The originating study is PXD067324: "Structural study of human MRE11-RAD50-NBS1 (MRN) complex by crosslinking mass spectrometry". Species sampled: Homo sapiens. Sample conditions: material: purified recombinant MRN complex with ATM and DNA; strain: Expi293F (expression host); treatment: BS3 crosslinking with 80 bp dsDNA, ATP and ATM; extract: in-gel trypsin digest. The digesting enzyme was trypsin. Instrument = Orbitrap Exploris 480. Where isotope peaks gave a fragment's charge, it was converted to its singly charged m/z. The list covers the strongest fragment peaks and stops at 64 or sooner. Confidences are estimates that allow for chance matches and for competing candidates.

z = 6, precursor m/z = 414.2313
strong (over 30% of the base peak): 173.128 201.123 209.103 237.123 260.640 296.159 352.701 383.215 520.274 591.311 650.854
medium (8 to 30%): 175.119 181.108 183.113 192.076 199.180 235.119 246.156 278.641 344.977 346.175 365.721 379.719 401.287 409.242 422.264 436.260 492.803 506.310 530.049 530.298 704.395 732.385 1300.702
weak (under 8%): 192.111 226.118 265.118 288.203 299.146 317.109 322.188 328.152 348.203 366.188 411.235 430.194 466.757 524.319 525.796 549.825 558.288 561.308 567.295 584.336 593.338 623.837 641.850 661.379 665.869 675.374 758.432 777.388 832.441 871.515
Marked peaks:
ion	m/z
y1	175.119
y2	246.156
y3	383.215
y3++	192.111
y4	520.274
y4++	260.640
y5	591.311
y5++	296.159
y6	704.395
y6++	352.701
y7++	409.242
y8++	466.757
y11++	567.295
y12++	623.837
b2	201.123
b11++	561.308
b17++	832.441
y3-NH3	366.188
y11-H2O++	558.288
b2-H2O	183.113
b3-H2O	346.175
a2	173.128
internal AH-CO	181.108
internal AH	209.103
internal PGA	226.118
internal PH	235.119
internal TY-CO	237.123
internal TY	265.118
internal GGSD	317.109
internal IAH	322.188
internal LPH	348.203
internal PGAGK	411.235
internal PGAGKL	524.319
Rank 1: VTYPGAGKLPHIIGGSDLIAHHAR (secure)
Modified residues: none
Molecular formula: C112H178N34O30
Calculated monoisotopic mass: 2479.3448 Da
Error: -0.3 ppm
Cleavages seen: 12 of 23
Source protein: Nibrin (NBN, O60934)
Location: 691-714
Organism: Homo sapiens
Residues the ladder does not order: V1-T2, Y3-H11, G14-S16